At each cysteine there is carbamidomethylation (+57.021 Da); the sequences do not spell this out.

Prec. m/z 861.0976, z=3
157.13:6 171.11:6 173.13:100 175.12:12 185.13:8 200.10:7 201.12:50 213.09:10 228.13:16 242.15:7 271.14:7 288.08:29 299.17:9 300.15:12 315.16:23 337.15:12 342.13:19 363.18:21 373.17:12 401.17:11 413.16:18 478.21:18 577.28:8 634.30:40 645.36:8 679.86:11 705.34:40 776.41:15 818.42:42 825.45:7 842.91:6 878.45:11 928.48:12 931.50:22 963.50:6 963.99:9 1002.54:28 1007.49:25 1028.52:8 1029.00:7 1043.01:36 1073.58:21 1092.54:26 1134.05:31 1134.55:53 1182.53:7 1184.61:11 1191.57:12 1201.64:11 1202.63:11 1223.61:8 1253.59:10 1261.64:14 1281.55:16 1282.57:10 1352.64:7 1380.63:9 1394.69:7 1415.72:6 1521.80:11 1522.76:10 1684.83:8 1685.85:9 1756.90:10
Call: no confident match
Neutral mass: 2580.271 Da

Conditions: The protease here was trypsin. Mass spectrometer Q Exactive, fragmentation HCD.